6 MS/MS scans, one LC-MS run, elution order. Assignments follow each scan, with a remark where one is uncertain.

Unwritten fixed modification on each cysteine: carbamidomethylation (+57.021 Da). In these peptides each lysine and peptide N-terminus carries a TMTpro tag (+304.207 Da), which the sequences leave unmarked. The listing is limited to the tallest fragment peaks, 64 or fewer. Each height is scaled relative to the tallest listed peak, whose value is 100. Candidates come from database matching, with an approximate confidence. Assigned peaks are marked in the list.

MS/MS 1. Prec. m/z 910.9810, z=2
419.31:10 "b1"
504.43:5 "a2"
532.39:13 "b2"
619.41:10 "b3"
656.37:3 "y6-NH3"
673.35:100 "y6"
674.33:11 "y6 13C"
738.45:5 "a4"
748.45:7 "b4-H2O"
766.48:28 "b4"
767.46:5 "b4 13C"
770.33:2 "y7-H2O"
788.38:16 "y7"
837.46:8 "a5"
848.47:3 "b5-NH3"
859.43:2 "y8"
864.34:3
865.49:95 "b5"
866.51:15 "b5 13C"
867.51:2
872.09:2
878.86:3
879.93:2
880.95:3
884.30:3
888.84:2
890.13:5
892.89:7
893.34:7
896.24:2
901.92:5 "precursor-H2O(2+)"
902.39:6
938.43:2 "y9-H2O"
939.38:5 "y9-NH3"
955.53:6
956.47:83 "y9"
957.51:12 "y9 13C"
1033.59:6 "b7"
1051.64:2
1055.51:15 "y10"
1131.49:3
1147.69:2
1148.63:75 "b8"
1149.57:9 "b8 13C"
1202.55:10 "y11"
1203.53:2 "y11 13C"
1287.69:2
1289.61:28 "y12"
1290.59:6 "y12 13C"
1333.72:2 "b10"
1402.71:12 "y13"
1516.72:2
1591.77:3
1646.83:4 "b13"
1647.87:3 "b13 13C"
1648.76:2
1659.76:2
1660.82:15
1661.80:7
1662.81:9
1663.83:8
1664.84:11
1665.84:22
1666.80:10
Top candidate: NISFVPAN(deam)GQQGQR
How sure: 99%
Runners-up: none found

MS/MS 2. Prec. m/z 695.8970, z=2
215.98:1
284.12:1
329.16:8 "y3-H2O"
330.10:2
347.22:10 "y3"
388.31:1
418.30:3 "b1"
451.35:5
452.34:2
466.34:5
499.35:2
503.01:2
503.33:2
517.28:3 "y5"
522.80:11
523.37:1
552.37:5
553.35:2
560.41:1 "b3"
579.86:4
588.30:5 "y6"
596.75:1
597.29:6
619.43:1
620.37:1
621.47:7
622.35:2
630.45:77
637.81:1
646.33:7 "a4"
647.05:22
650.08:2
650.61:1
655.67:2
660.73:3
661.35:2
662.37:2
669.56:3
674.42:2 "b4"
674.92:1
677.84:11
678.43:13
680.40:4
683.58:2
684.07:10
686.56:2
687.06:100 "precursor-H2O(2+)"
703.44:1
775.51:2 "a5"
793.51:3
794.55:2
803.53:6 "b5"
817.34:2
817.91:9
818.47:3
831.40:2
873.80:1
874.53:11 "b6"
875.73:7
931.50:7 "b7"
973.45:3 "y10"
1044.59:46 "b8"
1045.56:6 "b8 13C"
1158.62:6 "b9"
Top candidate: IAANEAGINTL
How sure: 99%
Runners-up: none found

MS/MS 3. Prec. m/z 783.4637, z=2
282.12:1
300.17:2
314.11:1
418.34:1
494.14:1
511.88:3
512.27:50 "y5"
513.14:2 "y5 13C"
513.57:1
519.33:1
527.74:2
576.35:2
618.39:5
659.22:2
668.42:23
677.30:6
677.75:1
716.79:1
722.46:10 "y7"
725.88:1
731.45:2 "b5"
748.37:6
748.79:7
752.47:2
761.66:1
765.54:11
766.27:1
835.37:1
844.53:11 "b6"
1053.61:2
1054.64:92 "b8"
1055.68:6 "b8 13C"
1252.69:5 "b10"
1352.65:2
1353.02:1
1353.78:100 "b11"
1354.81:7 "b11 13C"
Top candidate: AGIGQLPIPTTPP
How sure: 90%
Runners-up: none found

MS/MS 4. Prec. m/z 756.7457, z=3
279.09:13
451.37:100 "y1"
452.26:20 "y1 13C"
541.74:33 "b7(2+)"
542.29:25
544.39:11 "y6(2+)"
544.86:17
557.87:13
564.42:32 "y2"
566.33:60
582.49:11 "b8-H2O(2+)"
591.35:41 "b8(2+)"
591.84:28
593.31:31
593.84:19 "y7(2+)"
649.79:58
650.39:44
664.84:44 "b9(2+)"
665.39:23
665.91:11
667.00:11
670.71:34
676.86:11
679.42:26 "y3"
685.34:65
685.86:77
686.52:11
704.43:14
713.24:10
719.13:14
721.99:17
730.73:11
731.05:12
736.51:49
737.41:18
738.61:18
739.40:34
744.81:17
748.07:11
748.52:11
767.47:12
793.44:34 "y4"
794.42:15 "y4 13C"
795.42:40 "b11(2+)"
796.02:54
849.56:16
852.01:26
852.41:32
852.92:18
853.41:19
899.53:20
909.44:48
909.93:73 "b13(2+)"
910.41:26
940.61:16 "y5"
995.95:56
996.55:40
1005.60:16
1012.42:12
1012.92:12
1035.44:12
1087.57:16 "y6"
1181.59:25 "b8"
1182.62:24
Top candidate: VSSDQNFVFFNN(deam)LK
How sure: 80%
Runners-up: VSSDQNFVFFN(deam)NLK 5%

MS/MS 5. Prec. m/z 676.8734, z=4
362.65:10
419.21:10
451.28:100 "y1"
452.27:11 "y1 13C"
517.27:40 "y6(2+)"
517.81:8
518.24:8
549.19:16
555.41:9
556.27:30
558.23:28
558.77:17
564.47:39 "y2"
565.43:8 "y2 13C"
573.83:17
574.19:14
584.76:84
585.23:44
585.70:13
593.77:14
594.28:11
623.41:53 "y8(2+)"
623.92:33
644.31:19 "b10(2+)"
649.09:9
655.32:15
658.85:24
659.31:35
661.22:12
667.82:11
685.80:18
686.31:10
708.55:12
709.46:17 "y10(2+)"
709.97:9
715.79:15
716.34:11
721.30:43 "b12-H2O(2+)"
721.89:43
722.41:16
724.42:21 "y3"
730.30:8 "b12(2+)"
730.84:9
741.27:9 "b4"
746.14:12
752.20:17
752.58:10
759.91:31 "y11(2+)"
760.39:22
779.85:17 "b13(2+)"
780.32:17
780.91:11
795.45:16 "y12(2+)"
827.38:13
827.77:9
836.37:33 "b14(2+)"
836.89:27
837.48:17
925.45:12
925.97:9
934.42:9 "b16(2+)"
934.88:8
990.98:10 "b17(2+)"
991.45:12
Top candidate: SDAYTGDTATTAVLPVLCLK
How sure: 99%
Runners-up: none found

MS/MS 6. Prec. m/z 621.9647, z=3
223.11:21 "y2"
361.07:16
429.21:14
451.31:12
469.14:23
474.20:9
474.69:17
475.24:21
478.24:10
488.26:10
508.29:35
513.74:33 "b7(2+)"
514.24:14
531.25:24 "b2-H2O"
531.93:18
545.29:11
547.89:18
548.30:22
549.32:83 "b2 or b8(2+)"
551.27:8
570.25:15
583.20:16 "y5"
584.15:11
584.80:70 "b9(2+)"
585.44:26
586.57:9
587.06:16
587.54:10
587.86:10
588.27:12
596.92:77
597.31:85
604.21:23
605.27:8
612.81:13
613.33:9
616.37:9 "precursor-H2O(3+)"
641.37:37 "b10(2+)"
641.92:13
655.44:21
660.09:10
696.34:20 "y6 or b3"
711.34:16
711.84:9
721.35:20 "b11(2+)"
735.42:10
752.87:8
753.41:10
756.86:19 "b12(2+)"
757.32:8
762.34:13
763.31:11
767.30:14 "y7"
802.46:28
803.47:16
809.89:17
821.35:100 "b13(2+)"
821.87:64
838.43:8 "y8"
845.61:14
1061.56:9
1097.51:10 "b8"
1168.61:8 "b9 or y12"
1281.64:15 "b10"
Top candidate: EDFSTAAAALCAEFG
How sure: 90%
Runners-up: none found

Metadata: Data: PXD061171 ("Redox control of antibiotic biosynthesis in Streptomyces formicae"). Sample species: Streptomyces formicae. Digestion protease: trypsin. Instrument: Orbitrap Eclipse, CID. Low-resolution MS/MS; allow 0.5 m/z on fragment masses.